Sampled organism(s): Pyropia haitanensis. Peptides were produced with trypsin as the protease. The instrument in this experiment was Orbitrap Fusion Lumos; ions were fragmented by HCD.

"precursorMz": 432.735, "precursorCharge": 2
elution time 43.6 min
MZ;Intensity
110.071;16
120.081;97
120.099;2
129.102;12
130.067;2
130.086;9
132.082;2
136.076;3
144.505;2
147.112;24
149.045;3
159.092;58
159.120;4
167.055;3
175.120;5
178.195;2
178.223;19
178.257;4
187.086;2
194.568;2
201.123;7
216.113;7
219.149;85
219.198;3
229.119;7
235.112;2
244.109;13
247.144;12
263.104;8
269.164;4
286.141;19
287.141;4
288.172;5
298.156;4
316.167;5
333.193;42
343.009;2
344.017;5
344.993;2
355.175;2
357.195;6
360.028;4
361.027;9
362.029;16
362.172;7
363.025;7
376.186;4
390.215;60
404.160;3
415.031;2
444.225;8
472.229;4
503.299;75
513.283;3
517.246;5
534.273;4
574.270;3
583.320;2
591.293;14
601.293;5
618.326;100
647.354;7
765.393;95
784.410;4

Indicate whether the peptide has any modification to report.
No modification to report.

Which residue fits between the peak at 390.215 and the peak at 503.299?
The two peaks differ by 113.084; this matches leucine or isoleucine (L/I), residue mass 113.084.

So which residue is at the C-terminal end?
Lysine, K.

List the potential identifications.
VFDLGWK
ID confidence: almost certain, 99%

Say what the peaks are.
120.081 Imm-F, 129.102 y(1)-18, 130.086 y(1)-17, 147.112 y(1), 159.092 Imm-W, 201.123 internal DL-28, 216.113 internal GW-28, 219.149 a(2), 229.119 internal DL, 244.109 internal GW, 247.144 b(2), 263.104 internal FD, 286.141 internal DLG, 316.167 y(2)-17, 333.193 y(2), 357.195 internal LGW, 362.172 b(3), 376.186 internal FDL, 390.215 y(3), 503.299 y(4), 601.293 y(5)-17, 618.326 y(5), 765.393 y(6)

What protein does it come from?
Uncharacterized protein (I4F81_001982, A0ACC3BPG3, Pyropia yezoensis), residues 401 to 407.

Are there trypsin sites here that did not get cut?
None present.